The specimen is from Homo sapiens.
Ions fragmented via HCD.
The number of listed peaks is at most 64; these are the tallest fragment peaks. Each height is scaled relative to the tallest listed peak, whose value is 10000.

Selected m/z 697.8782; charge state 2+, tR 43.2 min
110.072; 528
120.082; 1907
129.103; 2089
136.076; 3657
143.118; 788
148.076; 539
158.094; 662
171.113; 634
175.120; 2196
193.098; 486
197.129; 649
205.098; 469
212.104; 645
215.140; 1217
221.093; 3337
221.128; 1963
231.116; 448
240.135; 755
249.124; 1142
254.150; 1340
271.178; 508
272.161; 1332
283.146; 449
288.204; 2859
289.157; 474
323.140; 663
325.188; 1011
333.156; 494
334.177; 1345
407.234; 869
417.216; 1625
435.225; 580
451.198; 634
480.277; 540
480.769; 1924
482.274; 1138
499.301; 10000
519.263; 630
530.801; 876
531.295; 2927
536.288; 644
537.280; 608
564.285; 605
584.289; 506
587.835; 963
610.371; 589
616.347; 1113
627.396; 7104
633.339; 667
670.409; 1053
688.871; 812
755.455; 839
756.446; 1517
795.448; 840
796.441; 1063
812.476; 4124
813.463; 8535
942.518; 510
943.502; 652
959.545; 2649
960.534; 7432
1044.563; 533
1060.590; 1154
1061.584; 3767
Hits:
1. YGLTFGQ(+0.98)KPNLR, very strong, 99%
Precursor mass error: +4.6 ppm | Cleavages seen: 10 of 11 | From protein: Podocan (PODN, Q7Z5L7) | Measured neutral mass: 1393.742 Da
Assignments: 120.082 [imm. F], 136.076 [imm. Y], 143.118 [internal GL-CO], 158.094 [y1-NH3], 171.113 [internal GL], 175.120 [y1], 193.098 [a2], 197.129 [internal LT-H2O], 205.098 [internal FG], 212.104 [internal PN], 215.140 [internal LT], 221.093 [b2], 221.128 [internal TF-CO], 231.116 [internal TF-H2O], 249.124 [internal TF], 254.150 [internal GLT-H2O], 271.178 [y2-NH3], 272.161 [internal GLT], 288.204 [y2], 325.188 [internal PNL], 334.177 [b3], 407.234 [y7++], 417.216 [b4-H2O], 435.225 [b4], 480.769 [y8++], 482.274 [y4-NH3], 499.301 [y4], 531.295 [y9++], 564.285 [b5-H2O], 587.835 [y10++], 610.371 [y5-NH3], 616.347 [y11++], 627.396 [y5], 688.871 [p-H2O++], 756.446 [y6], 796.441 [y7-NH3], 813.463 [y7], 943.502 [y8-NH3], 960.534 [y8], 1061.584 [y9]